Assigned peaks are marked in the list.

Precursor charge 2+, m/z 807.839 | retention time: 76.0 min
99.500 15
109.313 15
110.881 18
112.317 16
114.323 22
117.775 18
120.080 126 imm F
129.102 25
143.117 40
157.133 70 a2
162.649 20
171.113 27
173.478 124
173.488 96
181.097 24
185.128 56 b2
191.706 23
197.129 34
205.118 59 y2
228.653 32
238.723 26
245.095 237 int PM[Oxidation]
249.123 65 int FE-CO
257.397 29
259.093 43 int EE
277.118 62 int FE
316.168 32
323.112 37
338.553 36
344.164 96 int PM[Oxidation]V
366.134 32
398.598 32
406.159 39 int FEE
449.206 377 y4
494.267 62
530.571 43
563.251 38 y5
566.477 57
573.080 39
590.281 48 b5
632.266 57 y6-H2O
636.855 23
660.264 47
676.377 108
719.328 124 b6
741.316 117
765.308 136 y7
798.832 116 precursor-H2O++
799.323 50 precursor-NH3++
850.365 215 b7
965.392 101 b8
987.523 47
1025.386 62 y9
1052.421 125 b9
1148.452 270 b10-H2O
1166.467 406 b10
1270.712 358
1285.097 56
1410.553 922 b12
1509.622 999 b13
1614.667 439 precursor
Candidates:
1. ALFEEEMDSNPM[Oxidation]VS (99%)
Modified residues: oxidation on M12; Chemical formula: C67H103N15O27S2; Theoretical neutral mass: 1613.6589 Da; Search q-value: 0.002; Protein: Solute carrier family 12 member 7 (SLC12A7, Q9Y666); Residues: 70-83; Taxon: Homo sapiens; Residues the ladder does not order: A1-L2, F3-E5, P11-M12

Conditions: organism=Homo sapiens. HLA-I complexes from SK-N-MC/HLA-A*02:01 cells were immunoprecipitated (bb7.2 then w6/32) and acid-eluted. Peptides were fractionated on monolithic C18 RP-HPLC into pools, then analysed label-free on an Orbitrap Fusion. Recorded for this sample: run type: fraction series; strain: SK-N-MC expressing HLA-A*02:01; material: cells; health: Ewing sarcoma; treatment: untreated; extract: HLA class I peptides (bb7.2 immunoprecipitation); fraction: 4. The peptides under study were measured in the absence of a protease digestion step. The data come from Orbitrap Fusion.